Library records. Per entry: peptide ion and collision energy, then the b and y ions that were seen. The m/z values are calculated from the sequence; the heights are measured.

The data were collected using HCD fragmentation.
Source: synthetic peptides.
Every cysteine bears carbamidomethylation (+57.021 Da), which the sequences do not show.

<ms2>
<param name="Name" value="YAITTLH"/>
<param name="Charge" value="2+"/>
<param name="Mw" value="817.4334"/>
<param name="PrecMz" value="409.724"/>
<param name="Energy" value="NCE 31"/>
<ms2>
<Peak mz="156.077" intensity="100" label="y1+"/>
<Peak mz="235.108" intensity="23" label="b2+"/>
<Peak mz="269.161" intensity="29" label="y2+"/>
<Peak mz="370.208" intensity="16" label="y3+"/>
<Peak mz="471.256" intensity="31" label="y4+"/>
<Peak mz="584.340" intensity="19" label="y5+"/>
<Peak mz="655.377" intensity="12" label="y6+"/>
</ms2>
</ms2>

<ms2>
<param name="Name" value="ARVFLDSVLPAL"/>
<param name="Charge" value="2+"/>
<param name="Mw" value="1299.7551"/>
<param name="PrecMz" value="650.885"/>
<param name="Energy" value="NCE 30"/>
<ms2>
<Peak mz="132.102" intensity="1" label="y1+"/>
<Peak mz="203.139" intensity="5" label="y2+"/>
<Peak mz="300.192" intensity="100" label="y3+"/>
<Peak mz="395.216" intensity="2" label="b7++"/>
<Peak mz="413.276" intensity="7" label="y4+"/>
<Peak mz="444.751" intensity="1" label="b8++"/>
<Peak mz="587.366" intensity="1" label="b5+"/>
<Peak mz="702.393" intensity="9" label="b6+"/>
<Peak mz="789.425" intensity="7" label="b7+"/>
<Peak mz="888.494" intensity="32" label="b8+"/>
<Peak mz="1001.578" intensity="99" label="b9+"/>
<Peak mz="1169.668" intensity="3" label="b11+"/>
</ms2>
</ms2>

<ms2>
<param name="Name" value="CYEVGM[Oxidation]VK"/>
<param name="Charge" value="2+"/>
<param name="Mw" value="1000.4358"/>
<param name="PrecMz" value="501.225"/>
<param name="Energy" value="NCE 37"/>
<ms2>
<Peak mz="147.113" intensity="54" label="y1+"/>
<Peak mz="246.181" intensity="61" label="y2+"/>
<Peak mz="324.101" intensity="54" label="b2+"/>
<Peak mz="393.217" intensity="16" label="y3+"/>
<Peak mz="450.238" intensity="100" label="y4+"/>
<Peak mz="453.144" intensity="49" label="b3+"/>
<Peak mz="549.307" intensity="73" label="y5+"/>
<Peak mz="609.234" intensity="1" label="b5+"/>
<Peak mz="678.349" intensity="74" label="y6+"/>
<Peak mz="841.412" intensity="14" label="y7+"/>
</ms2>
</ms2>